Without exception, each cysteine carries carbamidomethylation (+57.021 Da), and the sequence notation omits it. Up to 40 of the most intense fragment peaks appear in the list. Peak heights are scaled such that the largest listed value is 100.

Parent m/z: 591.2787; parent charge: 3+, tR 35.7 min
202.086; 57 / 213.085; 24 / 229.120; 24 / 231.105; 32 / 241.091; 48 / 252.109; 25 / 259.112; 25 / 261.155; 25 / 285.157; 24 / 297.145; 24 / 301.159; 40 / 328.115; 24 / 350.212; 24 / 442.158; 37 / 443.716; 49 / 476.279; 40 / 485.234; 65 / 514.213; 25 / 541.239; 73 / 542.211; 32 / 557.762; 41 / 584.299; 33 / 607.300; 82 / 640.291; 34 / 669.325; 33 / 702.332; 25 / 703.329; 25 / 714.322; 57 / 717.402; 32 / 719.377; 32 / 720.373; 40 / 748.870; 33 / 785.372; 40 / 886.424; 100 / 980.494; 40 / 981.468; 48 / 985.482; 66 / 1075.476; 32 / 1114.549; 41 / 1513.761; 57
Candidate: EESNVVEVTAMNHQGK
Estimated confidence: probable, 90%
Competing matches: none found
Explained intensity: 46%; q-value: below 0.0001; Source protein: Nucleoplasmin core domain-containing protein (npm3, A0A060XE43); Species: Oncorhynchus mykiss; Observed mass: 1770.814 Da; Order not shown by the fragments: S3-V5, M11-K16
Peak identities: 886.424 b8; 607.300 y11++; 985.482 y9; 714.322 y6; 1513.761 y14; 443.716 y8++; 1114.549 y10; 557.762 y10++; 785.372 y7; 442.158 b4-H2O; 640.291 b6-H2O; 748.870 y14-NH3++; 542.211 b5-NH3; 252.109 int NH; 229.120 int VE; 328.115 b3-H2O

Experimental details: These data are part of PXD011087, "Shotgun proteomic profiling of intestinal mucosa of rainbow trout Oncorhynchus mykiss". Sample organism: Oncorhynchus mykiss. Conditions of this sample: material: posterior intestinal mucosa; treatment: Yersinia ruckeri biotype 2 (A7959-11) bath exposure; time: 3 days post exposure; extract: FASP tryptic digest. The sample was digested using trypsin. Acquisition instrument: TripleTOF 5600.